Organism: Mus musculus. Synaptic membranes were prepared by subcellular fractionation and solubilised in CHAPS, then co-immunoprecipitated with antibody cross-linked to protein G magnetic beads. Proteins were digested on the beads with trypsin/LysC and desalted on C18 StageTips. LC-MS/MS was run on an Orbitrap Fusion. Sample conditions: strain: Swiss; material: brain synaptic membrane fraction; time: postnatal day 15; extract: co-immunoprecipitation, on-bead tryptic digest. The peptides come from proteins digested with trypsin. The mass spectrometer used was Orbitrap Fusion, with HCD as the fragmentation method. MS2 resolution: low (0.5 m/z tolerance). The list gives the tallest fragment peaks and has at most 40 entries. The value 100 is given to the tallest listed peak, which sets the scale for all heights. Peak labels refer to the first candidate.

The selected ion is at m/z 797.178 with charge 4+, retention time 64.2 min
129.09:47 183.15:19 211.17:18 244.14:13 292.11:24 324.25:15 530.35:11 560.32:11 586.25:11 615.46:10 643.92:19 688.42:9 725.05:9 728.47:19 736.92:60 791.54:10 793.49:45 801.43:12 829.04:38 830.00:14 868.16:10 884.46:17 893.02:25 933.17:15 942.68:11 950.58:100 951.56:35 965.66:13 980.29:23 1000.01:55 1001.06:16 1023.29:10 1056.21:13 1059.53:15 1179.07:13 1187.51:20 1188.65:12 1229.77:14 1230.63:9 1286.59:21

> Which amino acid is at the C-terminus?
Lysine (K)

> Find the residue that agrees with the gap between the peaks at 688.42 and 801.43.
The separation is 113.01, consistent with leucine or isoleucine (L/I) at residue mass 113.08.

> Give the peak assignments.
| m/z | ion |
|---|---|
| 129.09 | y1-H2O |
| 292.11 | b2 |
| 530.35 | b9++ |
| 560.32 | y4 |
| 615.46 | b5 |
| 643.92 | b11++ or y10++ |
| 688.42 | y5 |
| 728.47 | b6 |
| 736.92 | y11++ |
| 793.49 | y12++ |
| 801.43 | y6 |
| 829.04 | y13++ |
| 884.46 | y14-NH3++ or y14-H2O++ |
| 893.02 | y14++ |
| 933.17 | y23+++ |
| 950.58 | y15++ or b16++ |
| 965.66 | y24+++ |
| 1000.01 | y16++ |
| 1059.53 | b9 |
| 1179.07 | y19++ |
| 1187.51 | b10 |
| 1188.65 | b10 isotope |
| 1229.77 | y20++ |
| 1286.59 | y10 or b11 |

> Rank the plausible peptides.
1) YKPIILTDDQVDQALWEEQVLQKERK	0.99

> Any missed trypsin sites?
Cleavage was missed after K23 and R25, for a total of 2.

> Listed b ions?
b2, b5, b6, b9 and b10.

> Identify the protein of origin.
Mitochondrial import inner membrane translocase subunit Tim29 (Timm29, Q8BGX2), residues 223 to 248.

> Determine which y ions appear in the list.
y4, y5, y6, y11, y12, y13, y14, y16, y19, y20, y23 and y24.